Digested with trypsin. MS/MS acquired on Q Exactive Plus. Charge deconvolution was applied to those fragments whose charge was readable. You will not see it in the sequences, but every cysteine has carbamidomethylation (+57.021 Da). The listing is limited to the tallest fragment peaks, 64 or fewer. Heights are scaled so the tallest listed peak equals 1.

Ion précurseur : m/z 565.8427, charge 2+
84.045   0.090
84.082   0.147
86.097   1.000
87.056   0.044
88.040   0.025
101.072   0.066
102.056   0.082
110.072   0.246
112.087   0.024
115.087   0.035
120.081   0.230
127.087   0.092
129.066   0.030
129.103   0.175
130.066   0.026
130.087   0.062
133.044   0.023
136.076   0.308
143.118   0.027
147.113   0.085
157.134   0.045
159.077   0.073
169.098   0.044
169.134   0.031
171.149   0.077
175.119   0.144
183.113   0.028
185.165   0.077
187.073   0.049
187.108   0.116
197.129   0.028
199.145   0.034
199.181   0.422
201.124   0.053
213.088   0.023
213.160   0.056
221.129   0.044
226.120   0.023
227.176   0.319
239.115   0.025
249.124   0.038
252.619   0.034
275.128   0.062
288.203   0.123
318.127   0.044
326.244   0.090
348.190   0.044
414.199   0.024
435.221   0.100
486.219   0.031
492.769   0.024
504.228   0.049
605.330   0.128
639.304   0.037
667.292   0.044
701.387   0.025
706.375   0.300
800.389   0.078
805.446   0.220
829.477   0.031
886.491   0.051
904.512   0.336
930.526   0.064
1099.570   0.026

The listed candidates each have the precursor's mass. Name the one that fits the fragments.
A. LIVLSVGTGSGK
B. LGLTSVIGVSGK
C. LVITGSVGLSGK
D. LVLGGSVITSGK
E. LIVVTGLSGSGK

Answer: E, LIVVTGLSGSGK.

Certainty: almost certain
Peak annotations: 86.097 immonium L/I, 199.181 a2, 904.512 y10, 227.176 b2, 706.375 y8, 805.446 y9, 129.103 y1-H2O, 84.082 immonium K-NH3, 605.330 y7, 187.108 y2-NH3, 435.221 y5, 326.244 b3, 147.113 y1, 185.165 internal IV-CO, 171.149 internal VV-CO, 159.077 internal TG, 130.087 y1-NH3, 213.160 internal IV, 201.124 internal VT, 348.190 y4, 199.145 internal VV, 183.113 internal VT-H2O